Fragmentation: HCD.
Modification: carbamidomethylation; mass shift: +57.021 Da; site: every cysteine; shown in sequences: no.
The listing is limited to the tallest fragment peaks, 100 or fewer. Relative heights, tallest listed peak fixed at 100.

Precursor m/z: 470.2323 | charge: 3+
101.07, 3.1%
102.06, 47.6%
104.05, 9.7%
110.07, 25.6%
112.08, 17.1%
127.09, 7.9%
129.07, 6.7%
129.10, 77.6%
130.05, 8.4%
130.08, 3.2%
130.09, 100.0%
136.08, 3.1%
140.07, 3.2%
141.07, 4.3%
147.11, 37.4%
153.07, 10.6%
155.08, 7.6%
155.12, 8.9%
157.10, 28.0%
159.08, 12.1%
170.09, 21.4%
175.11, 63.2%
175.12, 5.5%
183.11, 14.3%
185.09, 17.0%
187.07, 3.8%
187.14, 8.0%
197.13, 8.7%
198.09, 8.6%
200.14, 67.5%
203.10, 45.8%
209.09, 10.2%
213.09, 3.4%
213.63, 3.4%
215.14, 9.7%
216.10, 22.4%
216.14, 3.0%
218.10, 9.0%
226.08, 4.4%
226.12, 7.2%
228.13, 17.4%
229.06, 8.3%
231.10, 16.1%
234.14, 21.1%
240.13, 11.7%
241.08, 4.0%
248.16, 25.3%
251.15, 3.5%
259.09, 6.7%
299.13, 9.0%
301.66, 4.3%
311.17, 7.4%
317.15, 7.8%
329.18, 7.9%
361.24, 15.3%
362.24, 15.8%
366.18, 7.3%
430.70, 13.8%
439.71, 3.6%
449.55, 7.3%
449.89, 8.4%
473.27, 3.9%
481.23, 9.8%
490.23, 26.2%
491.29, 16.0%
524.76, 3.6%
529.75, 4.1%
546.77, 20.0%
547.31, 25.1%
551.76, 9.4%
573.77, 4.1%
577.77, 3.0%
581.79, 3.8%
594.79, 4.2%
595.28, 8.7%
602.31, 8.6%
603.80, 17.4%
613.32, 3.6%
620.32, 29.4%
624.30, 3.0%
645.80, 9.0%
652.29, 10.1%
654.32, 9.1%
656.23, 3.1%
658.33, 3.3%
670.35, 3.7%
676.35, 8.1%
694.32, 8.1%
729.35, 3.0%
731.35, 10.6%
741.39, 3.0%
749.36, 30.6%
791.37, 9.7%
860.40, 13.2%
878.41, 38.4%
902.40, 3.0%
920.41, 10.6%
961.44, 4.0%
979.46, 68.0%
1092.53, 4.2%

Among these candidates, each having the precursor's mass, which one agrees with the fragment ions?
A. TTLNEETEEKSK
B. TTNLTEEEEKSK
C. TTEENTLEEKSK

B, sequence TTNLTEEEEKSK. Per candidate, the matched b and y ions number 10 for A, 16 for B and 8 for C.

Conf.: 0.99
Annotated peaks: y1 (147.11), y2 (234.14), y3 (362.24), y4 (491.29), y5 (620.32), y6 (749.36), y7 (878.41), y7++ (439.71), y8 (979.46), y8++ (490.23), y9 (1092.53), y9++ (546.77), y10++ (603.80), y11++ (654.32), b2 (203.10), b3 (317.15), y1-H2O (129.10), y1-NH3 (130.09), y2-H2O (216.14), y4-H2O (473.27), y5-H2O (602.31), y5-H2O++ (301.66), y6-H2O (731.35), y6-H2O++ (366.18), y7-H2O (860.40), y7-H2O++ (430.70), y8-H2O (961.44), y8-H2O++ (481.23), y10-H2O++ (594.79), y10-NH3++ (595.28), y11-NH3++ (645.80), b2-H2O (185.09), b3-H2O (299.13), a2 (175.11), int. LT-CO (187.14), int. LT-H2O (197.13), int. TN-H2O (198.09), int. NL-CO (200.14), int. TE-H2O (213.09), int. LT (215.14), int. TN (216.10), int. NL (228.13), int. TE (231.10), int. EE-H2O (241.08), int. EE (259.09), int. TNL-H2O (311.17), int. TNL (329.18), immonium E (102.06)